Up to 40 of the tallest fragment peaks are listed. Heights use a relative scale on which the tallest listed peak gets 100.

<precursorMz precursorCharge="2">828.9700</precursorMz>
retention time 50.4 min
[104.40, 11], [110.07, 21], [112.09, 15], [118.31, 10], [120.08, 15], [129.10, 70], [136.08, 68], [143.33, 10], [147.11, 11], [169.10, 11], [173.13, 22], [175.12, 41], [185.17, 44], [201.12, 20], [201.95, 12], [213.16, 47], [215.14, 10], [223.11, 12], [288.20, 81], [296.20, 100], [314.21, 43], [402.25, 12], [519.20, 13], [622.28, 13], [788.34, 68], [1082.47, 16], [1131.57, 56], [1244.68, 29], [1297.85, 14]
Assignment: VLTVINQTQKEN(+0.98)LR - about even, 50%; or VLTVINQTQ(+0.98)KENLR - less likely, 15%; or VLTVIN(+0.98)QTQKENLR - less likely, 15%; or VLTVINQ(+0.98)TQKENLR - less likely, 10%
Organism: Homo sapiens | Measured neutral mass: 1655.925 Da
Ions assigned for the leading candidate: 112.09: imm(R-NH3) | 173.13: int(TV-CO) | 175.12: y1 | 185.17: a2 | 201.12: int(TV) | 213.16: b2 | 215.14: int(LT) | 288.20: y2 | 296.20: b3-H2O | 314.21: b3 | 1131.57: y9 | 1244.68: y10

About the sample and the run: The sample was taken from Homo sapiens. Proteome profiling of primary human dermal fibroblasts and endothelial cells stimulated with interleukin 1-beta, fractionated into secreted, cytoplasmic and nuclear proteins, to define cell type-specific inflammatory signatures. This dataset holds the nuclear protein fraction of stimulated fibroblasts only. Sample conditions: material: fibroblast cells; treatment: interleukin 1-beta; extract: nuclear protein fraction; method: data-dependent LC-MS/MS, Q Exactive, label-free. Digestion was done with trypsin. For these spectra the fragmentation method was HCD.